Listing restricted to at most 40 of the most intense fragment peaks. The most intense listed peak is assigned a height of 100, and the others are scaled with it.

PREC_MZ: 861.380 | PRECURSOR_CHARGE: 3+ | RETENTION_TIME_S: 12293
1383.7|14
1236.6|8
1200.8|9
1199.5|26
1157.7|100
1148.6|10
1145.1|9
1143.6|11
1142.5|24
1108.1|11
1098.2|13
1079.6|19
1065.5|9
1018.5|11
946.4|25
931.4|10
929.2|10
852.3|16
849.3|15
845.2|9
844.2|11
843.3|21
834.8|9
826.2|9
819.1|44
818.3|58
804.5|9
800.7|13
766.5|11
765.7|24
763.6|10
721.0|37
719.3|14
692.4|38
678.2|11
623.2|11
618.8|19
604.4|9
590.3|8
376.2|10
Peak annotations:
946.4 → y9
1142.5 → y11
1199.5 → y12
719.3 → b4
818.3 → b5
1065.5 → b7
590.3 → b9++
1236.6 → b10
618.8 → b10++
1383.7 → b11
692.4 → b11++
721.0 → b12++
1079.6 → b19++
1108.1 → b20++
1157.7 → b21++
1148.6 → b21-H2O++
1143.6 → y11 iso1
Sequence: [TMT6plex]-NPDYVSC[Carbamidomethyl]GGGFGPVADDGYGVSY
Match confidence: 0.90
Other candidates: n/a
PTMs: a TMT 6/10/11-plex tag on the N-terminus and carbamidomethylation on C7
Theoretical neutral mass: 2581.1270 Da
Backbone bonds with an ion: 11 of 22
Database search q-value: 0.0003
From protein: Carnitine O-palmitoyltransferase 1, liver isoform (Cpt1a, P32198)
Location: 702-724
Taxon: Rattus norvegicus
Order not fixed by the main ion series: N1-Y4, S6-C7, P13-V14, A15-Y19, S22-Y23

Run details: The biological source of the sample is Rattus norvegicus. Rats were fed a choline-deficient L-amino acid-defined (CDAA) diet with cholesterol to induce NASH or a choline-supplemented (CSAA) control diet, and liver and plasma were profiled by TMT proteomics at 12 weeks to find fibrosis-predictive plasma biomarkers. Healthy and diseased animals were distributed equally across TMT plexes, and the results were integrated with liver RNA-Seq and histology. Experimental condition: strain: Han Wistar (RjHan:WI); time: 12 weeks on diet; diet: CDAA and CSAA animals mixed in one TMT plex. The digest was prepared with trypsin. Note that the data were acquired on Orbitrap Fusion Lumos with CID fragmentation. Fragment masses are of low resolution, good to about 0.5 m/z.